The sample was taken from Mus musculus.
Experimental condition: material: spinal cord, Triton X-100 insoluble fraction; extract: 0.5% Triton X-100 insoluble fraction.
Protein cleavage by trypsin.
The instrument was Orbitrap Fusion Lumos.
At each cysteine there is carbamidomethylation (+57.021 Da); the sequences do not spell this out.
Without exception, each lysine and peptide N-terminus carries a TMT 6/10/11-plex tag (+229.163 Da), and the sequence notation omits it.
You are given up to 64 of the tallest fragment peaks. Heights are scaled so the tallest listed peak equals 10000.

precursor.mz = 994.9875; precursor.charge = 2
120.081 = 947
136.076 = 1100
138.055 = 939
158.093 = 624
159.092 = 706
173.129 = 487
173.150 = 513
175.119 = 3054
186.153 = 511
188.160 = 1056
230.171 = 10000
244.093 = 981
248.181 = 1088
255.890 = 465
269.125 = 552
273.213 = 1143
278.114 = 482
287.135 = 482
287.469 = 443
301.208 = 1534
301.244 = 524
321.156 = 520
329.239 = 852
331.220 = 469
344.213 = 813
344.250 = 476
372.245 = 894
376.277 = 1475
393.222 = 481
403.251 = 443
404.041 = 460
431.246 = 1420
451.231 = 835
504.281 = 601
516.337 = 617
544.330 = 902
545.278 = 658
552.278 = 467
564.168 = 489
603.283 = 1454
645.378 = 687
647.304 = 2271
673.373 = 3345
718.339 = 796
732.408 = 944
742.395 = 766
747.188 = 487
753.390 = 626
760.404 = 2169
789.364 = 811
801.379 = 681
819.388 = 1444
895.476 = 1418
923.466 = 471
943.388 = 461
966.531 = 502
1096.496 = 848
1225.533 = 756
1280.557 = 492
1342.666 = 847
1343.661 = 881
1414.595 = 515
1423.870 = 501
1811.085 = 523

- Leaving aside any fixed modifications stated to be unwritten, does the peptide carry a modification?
  Negative.

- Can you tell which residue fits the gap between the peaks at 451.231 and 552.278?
  The interval measures 101.047 and matches threonine (T), residue mass 101.048.

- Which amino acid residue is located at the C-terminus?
  R, that is, arginine.

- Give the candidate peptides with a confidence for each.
  AACDATYNEIVTFER 0.99

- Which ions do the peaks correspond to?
  120.081 (immonium F), 136.076 (immonium Y), 158.093 (y1-NH3+), 175.119 (y1+), 230.171 (intact tag), 273.213 (a1+), 287.135 (y2-NH3+), 301.208 (b1+), 344.250 (a2+), 372.245 (b2+), 451.231 (y3+), 504.281 (a3+), 552.278 (y4+), 647.304 (b4+), 718.339 (b5+), 801.379 (b6-H2O+), 819.388 (b6+), 1096.496 (b8+), 1225.533 (b9+), 1342.666 (y11+), 1343.661 (y11+ M+1)

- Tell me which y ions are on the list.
  y1, y3, y4 and y11.

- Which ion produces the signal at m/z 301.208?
  The m/z 301.208 peak is b1+, meaning the first residue (A), charge 1+.